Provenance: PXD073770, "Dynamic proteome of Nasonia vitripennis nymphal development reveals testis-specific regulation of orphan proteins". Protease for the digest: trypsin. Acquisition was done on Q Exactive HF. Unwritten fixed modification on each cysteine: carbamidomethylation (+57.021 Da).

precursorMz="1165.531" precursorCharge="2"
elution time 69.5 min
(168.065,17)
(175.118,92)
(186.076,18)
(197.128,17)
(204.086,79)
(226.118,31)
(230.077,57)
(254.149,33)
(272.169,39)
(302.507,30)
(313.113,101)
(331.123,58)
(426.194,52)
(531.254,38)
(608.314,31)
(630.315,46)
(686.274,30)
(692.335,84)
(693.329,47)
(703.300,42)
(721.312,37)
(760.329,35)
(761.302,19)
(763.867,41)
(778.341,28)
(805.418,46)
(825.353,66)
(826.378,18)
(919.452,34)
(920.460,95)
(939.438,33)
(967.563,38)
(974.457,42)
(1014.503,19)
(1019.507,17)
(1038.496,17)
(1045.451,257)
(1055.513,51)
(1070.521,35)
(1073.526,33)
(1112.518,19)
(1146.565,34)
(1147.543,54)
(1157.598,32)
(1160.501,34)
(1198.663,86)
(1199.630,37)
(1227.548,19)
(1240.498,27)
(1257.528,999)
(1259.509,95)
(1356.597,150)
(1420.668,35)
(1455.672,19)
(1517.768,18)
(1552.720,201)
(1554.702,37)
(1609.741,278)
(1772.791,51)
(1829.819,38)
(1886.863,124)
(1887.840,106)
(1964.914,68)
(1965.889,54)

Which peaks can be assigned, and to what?
175.118 y1, 608.314 y5, 825.353 y7, 1045.451 y9, 1160.501 y10, 1257.528 y11, 1356.597 y12, 1455.672 y13, 1552.720 y14, 1609.741 y15, 1772.791 y16, 1829.819 y17, 1886.863 y18, 230.077 b2, 331.123 b3, 721.312 b7, 778.341 b8, 974.457 b10, 1073.526 b11, 1240.498 y11-NH3, 313.113 b3-H2O, 426.194 b4-H2O, 703.300 b7-H2O, 760.329 b8-H2O, 761.302 b8-NH3, 1055.513 b11-H2O, 197.128 int(PV), 254.149 int(GPV)

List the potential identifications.
NDTIGGYGPVVPDGYGCGYNVR
Match probability: 99%
Next best: none

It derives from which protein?
Choline O-acetyltransferase (A0A7M7H8Z8), residues 613 to 634; number of other genes with the same peptide: 1.